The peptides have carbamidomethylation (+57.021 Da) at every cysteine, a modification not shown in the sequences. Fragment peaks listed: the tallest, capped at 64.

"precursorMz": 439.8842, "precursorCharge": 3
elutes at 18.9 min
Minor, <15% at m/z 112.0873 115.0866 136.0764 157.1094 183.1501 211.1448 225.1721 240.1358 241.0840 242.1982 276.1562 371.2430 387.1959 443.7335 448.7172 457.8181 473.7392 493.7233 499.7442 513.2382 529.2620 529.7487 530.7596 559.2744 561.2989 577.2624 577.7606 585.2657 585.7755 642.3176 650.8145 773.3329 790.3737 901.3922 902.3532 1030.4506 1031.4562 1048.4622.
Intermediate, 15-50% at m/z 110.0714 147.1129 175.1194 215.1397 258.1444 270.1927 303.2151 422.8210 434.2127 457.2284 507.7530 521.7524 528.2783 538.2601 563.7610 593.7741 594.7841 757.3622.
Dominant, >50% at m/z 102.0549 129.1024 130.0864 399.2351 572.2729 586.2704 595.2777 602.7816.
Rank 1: RIEENDREEK, near certain, 99%
Chemical formula: C52H88N18O22; Precursor mass error: -1.0 ppm; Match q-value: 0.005; Measured neutral mass: 1316.631 Da; Order not fixed by the main ion series: R1-I2
Peak annotations: 147.1129 [y1 +K], 276.1562 [y2 +E], 561.2989 [y4 +RE], 790.3737 [y6 +ND], 1048.4622 [y8 +EE], 270.1927 [b2 +RI], 399.2351 [b3 +E], 528.2783 [b4 +E], 642.3176 [b5 +N], 457.2284 [b7^2 +DR], 521.7524 [b8^2 +E], 586.2704 [b9^2 +E], 129.1024 [y1-H2O], 130.0864 [y1-NH3], 258.1444 [y2-H2O], 1030.4506 [y8-H2O], 572.2729 [y9-H2O^2], 448.7172 [b7-NH3^2], 513.2382 [b8-NH3^2], 577.2624 [b9-H2O^2], 577.7606 [b9-NH3^2], 242.1982 [a2], 371.2430 [a3], 434.2127 [precursor-NH3^3], 102.0549 [immonium E], 112.0873 [immonium R-NH3], 1031.4562 [y8-H2O M+1]

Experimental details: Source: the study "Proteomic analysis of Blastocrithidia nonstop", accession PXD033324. Proteomic analysis of the trypanosomatid Blastocrithidia nonstop (strain p57), which uses an unusual genetic code, was carried out to confirm that in-frame stop codons are translated. there are no comparison groups. Conditions of this sample: organism: Blastocrithidia nonstop; strain: p57; material: cells; extract: tryptic peptides (FASP). Protein cleavage by trypsin. These are HCD spectra acquired on LTQ Orbitrap Elite.